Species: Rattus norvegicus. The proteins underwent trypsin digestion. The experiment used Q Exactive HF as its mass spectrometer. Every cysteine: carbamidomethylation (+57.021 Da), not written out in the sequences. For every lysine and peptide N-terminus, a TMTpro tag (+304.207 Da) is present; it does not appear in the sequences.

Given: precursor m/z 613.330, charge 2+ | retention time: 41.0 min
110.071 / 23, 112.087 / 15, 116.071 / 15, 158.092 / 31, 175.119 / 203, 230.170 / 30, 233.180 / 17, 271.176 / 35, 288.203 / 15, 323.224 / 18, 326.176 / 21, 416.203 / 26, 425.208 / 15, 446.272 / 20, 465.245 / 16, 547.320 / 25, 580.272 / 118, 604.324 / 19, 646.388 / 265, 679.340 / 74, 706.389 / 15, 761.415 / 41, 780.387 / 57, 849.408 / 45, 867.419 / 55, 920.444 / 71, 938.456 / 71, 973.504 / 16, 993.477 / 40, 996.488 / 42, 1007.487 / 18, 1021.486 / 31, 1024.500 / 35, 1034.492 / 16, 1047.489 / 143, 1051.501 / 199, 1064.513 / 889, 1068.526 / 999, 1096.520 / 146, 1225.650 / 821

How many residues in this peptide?
Number of residues: 8.

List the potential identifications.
{"CDVTSALR": 0.99}

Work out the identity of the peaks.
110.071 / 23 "unknown", 112.087 / 15 "Imm-R-NH3", 116.071 / 15 "unknown", 158.092 / 31 "y1-NH3", 175.119 / 203 "y1", 230.170 / 30 "unknown", 233.180 / 17 "unknown", 271.176 / 35 "y2-NH3", 288.203 / 15 "y2", 323.224 / 18 "unknown", 326.176 / 21 "unknown", 416.203 / 26 "unknown", 425.208 / 15 "unknown", 446.272 / 20 "y4", 465.245 / 16 "b1", 547.320 / 25 "y5", 580.272 / 118 "b2", 604.324 / 19 "precursor-H2O²⁺", 646.388 / 265 "y6", 679.340 / 74 "b3", 706.389 / 15 "unknown", 761.415 / 41 "y7", 780.387 / 57 "b4", 849.408 / 45 "b5-H2O", 867.419 / 55 "b5", 920.444 / 71 "b6-H2O", 938.456 / 71 "b6", 973.504 / 16 "unknown", 993.477 / 40 "unknown", 996.488 / 42 "unknown", 1007.487 / 18 "unknown", 1021.486 / 31 "unknown", 1024.500 / 35 "unknown", 1034.492 / 16 "unknown", 1047.489 / 143 "unknown", 1051.501 / 199 "unknown", 1064.513 / 889 "unknown", 1068.526 / 999 "unknown", 1096.520 / 146 "unknown", 1225.650 / 821 "precursor"

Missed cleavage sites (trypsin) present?
Count: 0.

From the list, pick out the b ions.
b1, b2, b3, b4, b5 and b6.

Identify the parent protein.
Neurofilament heavy polypeptide (Nefh, P16884), residues 261 to 268.